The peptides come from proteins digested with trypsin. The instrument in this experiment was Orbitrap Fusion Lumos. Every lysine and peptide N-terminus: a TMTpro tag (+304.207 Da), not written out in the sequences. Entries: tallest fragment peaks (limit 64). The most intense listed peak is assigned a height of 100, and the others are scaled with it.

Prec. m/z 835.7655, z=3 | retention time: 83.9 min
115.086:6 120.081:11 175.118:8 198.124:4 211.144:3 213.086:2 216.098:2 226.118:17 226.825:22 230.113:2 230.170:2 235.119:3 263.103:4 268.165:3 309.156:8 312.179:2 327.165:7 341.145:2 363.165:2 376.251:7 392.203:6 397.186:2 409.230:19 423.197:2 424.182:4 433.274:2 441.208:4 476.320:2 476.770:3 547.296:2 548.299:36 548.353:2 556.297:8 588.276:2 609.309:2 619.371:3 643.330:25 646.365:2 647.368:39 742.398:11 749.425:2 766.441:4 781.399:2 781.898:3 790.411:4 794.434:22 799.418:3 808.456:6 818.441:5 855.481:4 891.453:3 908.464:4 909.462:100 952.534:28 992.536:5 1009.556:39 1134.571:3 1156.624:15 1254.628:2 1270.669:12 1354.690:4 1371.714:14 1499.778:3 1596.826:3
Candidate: AGDVFDPQTNFGPLVSFPHR
ID confidence: 0.99
Not ruled out: none
Matched intensity: 86%
Bonds covered: 19 of 19
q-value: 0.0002
Fragment ions:
120.081  imm(F)
175.118  y1
198.124  int. PQ-CO
211.144  int. PL
213.086  int. DP
216.098  int. TN
226.118  int. PQ
230.113  int. QT
235.119  int. PH
263.103  int. FD
268.165  int. GPL
309.156  int. PQT-H2O
312.179  y2
327.165  int. PQT
341.145  int. DPQ
363.165  int. TNF
376.251  b1
392.203  y3-NH3
409.230  y3
433.274  b2
441.208  int. PQTN
476.770  y8++
548.299  b3
556.297  y4
588.276  int. PQTNF
619.371  a4
643.330  y5
647.368  b4
742.398  y6
766.441  a5
794.434  b5
855.481  y7
891.453  b6-H2O
909.462  b6
952.534  y8
992.536  y9-NH3
1009.556  y9
1134.571  b8
1156.624  y10
1270.669  y11
1354.690  y12-NH3
1371.714  y12
1499.778  y13
1596.826  y14